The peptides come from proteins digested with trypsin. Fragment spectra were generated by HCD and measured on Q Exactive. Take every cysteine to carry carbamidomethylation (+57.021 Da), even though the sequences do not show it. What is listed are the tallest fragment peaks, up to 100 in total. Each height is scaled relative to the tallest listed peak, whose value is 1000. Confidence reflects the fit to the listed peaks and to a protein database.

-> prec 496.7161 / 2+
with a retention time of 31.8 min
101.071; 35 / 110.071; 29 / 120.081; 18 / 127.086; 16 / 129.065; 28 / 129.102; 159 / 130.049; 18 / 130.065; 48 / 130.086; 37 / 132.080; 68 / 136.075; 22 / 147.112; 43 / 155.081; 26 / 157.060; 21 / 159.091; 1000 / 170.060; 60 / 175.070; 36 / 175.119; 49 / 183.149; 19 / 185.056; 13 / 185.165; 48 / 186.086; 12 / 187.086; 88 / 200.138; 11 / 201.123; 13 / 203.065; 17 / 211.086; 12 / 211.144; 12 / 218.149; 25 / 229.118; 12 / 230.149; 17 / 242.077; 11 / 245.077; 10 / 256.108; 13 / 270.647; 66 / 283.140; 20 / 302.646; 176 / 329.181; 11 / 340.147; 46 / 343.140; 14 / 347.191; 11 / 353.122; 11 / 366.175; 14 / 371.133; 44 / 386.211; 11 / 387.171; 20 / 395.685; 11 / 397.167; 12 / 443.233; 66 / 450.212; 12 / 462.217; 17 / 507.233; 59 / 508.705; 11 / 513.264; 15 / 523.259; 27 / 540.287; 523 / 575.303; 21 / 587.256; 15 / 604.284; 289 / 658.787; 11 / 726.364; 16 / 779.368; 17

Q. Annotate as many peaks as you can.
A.
m/z 101.07: Imm-Q
m/z 127.09: int(PG-28)
m/z 155.08: int(PG)
m/z 159.09: Imm-W
m/z 175.07: a2
m/z 175.12: y1
m/z 185.06: b2-18
m/z 186.09: int(GQ)
m/z 203.07: b2
m/z 270.65: y5-64^2+
m/z 283.14: int(PGQ)
m/z 302.65: y5^2+
m/z 371.13: b3-18
m/z 386.21: y3-64
m/z 387.17: y6-17^2+
m/z 395.69: y6^2+
m/z 443.23: y4-64
m/z 450.21: y3
m/z 507.23: y4
m/z 540.29: y5-64
m/z 587.26: y5-17
m/z 604.28: y5
m/z 726.36: y6-64

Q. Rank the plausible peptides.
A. {"DSWPGQM[Oxidation]R": "confident, 98%"}

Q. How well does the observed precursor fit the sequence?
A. The mass error is -0.5 ppm, as the calculated m/z is 496.7164.

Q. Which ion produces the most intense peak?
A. Ion Imm-W is the peak at m/z 159.091: the immonium ion of tryptophan.

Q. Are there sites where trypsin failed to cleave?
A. Zero missed sites.